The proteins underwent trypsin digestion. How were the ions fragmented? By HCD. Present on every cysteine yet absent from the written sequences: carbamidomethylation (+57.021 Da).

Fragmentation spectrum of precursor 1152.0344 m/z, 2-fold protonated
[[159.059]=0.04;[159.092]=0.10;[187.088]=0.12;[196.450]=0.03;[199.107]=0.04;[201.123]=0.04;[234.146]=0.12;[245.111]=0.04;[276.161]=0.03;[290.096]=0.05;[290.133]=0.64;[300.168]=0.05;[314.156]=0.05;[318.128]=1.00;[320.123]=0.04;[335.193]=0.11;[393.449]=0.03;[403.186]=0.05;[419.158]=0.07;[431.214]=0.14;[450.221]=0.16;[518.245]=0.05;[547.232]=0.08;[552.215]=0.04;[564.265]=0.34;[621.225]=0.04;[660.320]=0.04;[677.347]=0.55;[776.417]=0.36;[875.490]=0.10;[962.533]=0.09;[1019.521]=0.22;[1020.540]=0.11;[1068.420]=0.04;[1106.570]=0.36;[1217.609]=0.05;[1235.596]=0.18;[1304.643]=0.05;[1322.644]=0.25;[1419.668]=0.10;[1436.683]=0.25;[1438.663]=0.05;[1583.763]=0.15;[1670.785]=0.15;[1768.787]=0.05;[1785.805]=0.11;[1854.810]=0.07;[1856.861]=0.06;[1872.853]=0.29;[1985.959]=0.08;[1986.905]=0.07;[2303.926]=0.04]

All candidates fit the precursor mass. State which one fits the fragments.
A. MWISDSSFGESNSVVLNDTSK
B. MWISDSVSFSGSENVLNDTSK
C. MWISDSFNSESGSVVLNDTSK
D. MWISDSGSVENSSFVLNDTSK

C.

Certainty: confident
Fragment matches: imm(W) = 159.092; IS internal = 201.123; y2 = 234.146; a2 = 290.133; b2 = 318.128; y3 = 335.193; ISDS internal = 403.186; b3 = 431.214; y4 = 450.221; b4 = 518.245; y5-17 = 547.232; y5 = 564.265; y6-17 = 660.320; y6 = 677.347; y7 = 776.417; y8 = 875.490; y9 = 962.533; y11 = 1106.570; y12-18 = 1217.609; y12 = 1235.596; y13-18 = 1304.643; y13 = 1322.644; y14-17 = 1419.668; y14 = 1436.683; y15 = 1583.763; y16 = 1670.785; y17-17 = 1768.787; y17 = 1785.805; y18 = 1872.853; y19 = 1985.959